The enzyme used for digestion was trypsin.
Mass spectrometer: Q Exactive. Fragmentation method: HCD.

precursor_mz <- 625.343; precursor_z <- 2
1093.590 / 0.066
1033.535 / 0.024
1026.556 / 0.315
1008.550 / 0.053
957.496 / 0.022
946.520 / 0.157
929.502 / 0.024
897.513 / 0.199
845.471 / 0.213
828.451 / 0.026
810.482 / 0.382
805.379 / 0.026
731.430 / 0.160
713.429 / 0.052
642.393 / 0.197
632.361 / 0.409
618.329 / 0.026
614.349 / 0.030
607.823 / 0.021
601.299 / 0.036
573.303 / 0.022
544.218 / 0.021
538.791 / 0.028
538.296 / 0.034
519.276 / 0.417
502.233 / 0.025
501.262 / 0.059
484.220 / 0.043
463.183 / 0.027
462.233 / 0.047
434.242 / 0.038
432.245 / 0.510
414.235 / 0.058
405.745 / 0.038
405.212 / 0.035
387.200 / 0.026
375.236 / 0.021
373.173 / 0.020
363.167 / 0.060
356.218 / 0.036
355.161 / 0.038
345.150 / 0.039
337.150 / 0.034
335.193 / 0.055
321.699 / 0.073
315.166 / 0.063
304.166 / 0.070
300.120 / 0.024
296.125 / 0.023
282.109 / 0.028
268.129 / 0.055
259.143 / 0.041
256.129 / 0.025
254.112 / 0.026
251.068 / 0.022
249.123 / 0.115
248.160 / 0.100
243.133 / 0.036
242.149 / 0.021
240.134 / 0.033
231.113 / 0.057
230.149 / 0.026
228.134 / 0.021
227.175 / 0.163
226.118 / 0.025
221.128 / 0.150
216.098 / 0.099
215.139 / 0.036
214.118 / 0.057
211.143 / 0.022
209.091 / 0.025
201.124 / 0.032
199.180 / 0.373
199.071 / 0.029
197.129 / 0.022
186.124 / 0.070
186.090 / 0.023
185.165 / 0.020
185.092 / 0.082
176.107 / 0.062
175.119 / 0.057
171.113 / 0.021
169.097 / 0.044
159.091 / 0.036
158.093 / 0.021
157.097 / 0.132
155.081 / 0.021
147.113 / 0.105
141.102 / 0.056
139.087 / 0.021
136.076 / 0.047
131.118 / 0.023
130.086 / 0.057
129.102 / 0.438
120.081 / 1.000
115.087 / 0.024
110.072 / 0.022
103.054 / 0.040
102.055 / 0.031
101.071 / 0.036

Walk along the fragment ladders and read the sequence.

Taking the precursor at m/z 625.343 with its charge of 2+, we get a neutral mass of 1248.671 Da.

The y ladder begins at 19.018 (water plus a proton) and is read from the C-terminus:
y1 147.113: +128.095 = K
y2 248.160: +101.047 = T
y3 335.193: +87.033 = S
y4 432.245: +97.052 = P
y5 519.276: +87.031 = S
y6 632.361: +113.085 = L/I
y7 731.430: +99.069 = V
y8 845.471: +114.041 = N
y9 946.520: +101.049 = T
y10 1093.590: +147.070 = F
From the final y ion to the full peptide (MH+): 156.09 = a gap that fits R, or G + V (order open)

b series, read from the N-terminus, beginning at a proton (1.007):
b? 157.097: +156.090 = a gap that fits R, or G + V (order open)
b? 304.166: +147.069 = F
b? 405.212: +101.046 = T
b? 618.329: +213.117 = a gap that fits G + R, or N + V (order open)

Sequence with mass gaps: {156.090}FTNVLSPSTK. Read L as L or I.

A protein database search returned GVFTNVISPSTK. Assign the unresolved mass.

GV weighs 156.090, for the gap of 156.090.
Peptide mass: 1248.671 Da (calculated).

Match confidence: 99%
Fragment matches: {"imm. F": 120.08, "a2": 129.10, "y1-NH3": 130.09, "b2-H2O": 139.09, "y1": 147.11, "b2": 157.10, "internal SP": 185.09, "internal NV-CO": 186.12, "internal IS": 201.12, "internal NV": 214.12, "internal TN": 216.10, "internal FT-CO": 221.13, "y2-H2O": 230.15, "internal FT-H2O": 231.11, "y2": 248.16, "internal FT": 249.12, "b3": 304.17, "internal TNV": 315.17, "y3": 335.19, "internal FTN": 363.17, "internal SPST": 373.17, "b4-H2O": 387.20, "b4": 405.21, "y4-H2O": 414.24, "y4": 432.25, "internal VFTN": 462.23, "y5-H2O": 501.26, "b5-NH3": 502.23, "y5": 519.28, "y10-H2O 2+": 538.30, "b6-NH3": 601.30, "y6-H2O": 614.35, "b6": 618.33, "y6": 632.36, "y7": 731.43, "y8-NH3": 828.45, "y8": 845.47, "y9-NH3": 929.50, "y9": 946.52, "y10": 1093.59}